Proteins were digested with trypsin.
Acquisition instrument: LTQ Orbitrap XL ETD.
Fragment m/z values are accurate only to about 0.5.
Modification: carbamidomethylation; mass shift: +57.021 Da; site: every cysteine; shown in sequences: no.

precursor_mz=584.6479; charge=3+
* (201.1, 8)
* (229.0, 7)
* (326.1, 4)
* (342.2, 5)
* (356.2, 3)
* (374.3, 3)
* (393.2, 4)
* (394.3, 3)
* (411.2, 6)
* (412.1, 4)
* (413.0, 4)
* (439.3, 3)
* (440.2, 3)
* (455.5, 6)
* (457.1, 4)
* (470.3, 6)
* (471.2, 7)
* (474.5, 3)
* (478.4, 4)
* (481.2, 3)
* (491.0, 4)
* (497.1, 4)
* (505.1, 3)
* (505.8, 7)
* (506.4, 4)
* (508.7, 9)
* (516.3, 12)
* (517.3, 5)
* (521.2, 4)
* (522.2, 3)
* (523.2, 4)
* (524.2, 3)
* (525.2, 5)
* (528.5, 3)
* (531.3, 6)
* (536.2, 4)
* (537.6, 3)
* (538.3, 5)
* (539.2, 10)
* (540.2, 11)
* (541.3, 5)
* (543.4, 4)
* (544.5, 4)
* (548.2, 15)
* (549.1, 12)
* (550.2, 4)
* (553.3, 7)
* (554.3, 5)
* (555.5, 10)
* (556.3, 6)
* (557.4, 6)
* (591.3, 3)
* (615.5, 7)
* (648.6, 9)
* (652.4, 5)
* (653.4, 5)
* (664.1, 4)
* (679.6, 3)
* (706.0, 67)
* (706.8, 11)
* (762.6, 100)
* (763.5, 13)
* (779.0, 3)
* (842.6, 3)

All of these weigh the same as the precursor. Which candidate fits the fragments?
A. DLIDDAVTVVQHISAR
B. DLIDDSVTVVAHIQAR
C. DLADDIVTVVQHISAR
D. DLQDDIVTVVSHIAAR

DLIDDAVTVVQHISAR, choice A. In terms of matched b and y ions, the counts are 12 for A, 8 for B, 7 for C and 2 for D.

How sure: 99%
Peak assignments:
a2 201.1
b3 342.2
b4 457.1
y14³⁺ 508.7
y10²⁺ 555.5
y12²⁺ 648.6
y13²⁺ 706.0
y14²⁺ 762.6